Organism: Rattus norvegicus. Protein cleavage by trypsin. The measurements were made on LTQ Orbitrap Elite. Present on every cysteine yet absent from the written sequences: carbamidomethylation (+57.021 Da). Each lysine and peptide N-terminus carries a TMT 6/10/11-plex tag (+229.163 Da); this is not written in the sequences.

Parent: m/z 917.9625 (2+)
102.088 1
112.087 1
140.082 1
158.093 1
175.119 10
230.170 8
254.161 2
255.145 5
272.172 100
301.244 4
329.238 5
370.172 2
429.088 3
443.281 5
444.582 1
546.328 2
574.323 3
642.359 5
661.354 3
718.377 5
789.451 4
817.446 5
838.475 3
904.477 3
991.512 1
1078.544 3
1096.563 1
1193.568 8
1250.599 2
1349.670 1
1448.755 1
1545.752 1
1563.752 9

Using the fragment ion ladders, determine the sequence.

The uncharged mass of the precursor at m/z 917.9625 (2+) is 1833.910 Da.

Reading the y ions from the C-terminus, with water plus a proton (19.018) as the start:
y1 175.119: +156.101 = R
y2 272.172: +97.053 = P
y(n) 642.359: +370.187 = a stretch of undetermined residues
From the last y ion to the intact peptide (MH+): 1192.56 = a stretch of undetermined residues

b series from the N-terminal end, starting value H+ (1.007):
b1 329.238: +328.231 = V with the terminal +229.16
b2 443.281: +114.043 = N
b3 574.323: +131.042 = M
b4 661.354: +87.031 = S
b5 718.377: +57.023 = G
b6 817.446: +99.069 = V
b7 904.477: +87.031 = S
b8 991.512: +87.035 = S
b9 1078.544: +87.032 = S
b10 1193.568: +115.024 = perhaps D
b11 1250.599: +57.031 = G
b12 1349.670: +99.071 = V
b14 1563.752: +214.082 = a mass that would fit D + V
End of the b ladder to MH+ - H2O: 253.16 = a mass that would fit P + R

Result: VNMSGVSSS(115.024 Da)GV(214.082 Da)PR, incomplete where a mass is shown.

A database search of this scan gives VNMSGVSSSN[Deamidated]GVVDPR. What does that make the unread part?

115.024 = N[Deamidated] (calculated 115.027)
214.082 = VD (calculated 214.095)
Its calculated mass is 1833.909 Da, and the precursor gives 1833.910.

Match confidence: 99%
Marked peaks:
| m/z | ion |
|---|---|
| 175.119 | y1 |
| 272.172 | y2 |
| 642.359 | y6 |
| 329.238 | b1 |
| 443.281 | b2 |
| 574.323 | b3 |
| 661.354 | b4 |
| 718.377 | b5 |
| 817.446 | b6 |
| 904.477 | b7 |
| 991.512 | b8 |
| 1078.544 | b9 |
| 1193.568 | b10 |
| 1250.599 | b11 |
| 1349.670 | b12 |
| 1563.752 | b14 |
| 158.093 | y1-NH3 |
| 254.161 | y2-H2O |
| 255.145 | y2-NH3 |
| 370.172 | y3-NH3 |
| 1545.752 | b14-H2O |
| 301.244 | a1 |
| 546.328 | a3 |
| 789.451 | a6 |
| 112.087 | immonium R-NH3 |
| 230.170 | tag ion |